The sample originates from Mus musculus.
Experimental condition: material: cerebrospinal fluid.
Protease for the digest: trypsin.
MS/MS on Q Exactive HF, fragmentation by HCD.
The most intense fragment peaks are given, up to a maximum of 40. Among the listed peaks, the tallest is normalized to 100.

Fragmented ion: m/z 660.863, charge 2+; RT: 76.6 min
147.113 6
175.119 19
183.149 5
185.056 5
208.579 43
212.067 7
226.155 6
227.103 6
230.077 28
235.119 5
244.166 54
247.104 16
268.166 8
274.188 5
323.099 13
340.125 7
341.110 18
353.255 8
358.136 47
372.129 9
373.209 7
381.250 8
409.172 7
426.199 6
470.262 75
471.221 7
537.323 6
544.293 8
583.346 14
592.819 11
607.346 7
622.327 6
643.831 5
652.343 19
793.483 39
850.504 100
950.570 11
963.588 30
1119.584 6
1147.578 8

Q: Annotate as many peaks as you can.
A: 147.113 -> y1 +K | 244.166 -> y2 +P | 373.209 -> y3 +E | 470.262 -> y4 +P | 583.346 -> y5 +L | 793.483 -> y7 +PL | 850.504 -> y8 +G | 963.588 -> y9 +L | 230.077 -> b2 +DN | 358.136 -> b3 +Q | 471.221 -> b4 +L | 226.155 -> y2-H2O | 537.323 -> y10-H2O^2 | 212.067 -> b2-H2O | 340.125 -> b3-H2O | 341.110 -> b3-NH3 | 652.343 -> parent-NH3^2 | 227.103 -> int. PE | 268.166 -> int. LGP | 381.250 -> int. LGPL

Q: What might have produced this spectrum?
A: DNQLGPLLPEPK
ID confidence: 0.99

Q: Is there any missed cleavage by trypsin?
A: There are none.

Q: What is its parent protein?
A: Proline-rich acidic protein 1 (Prap1, Q80XD8), residues 56 to 67.

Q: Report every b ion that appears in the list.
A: b2, b3 and b4.

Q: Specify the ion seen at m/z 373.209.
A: The ion y3 accounts for m/z 373.209: the last 3 residues (EPK), charge 1+.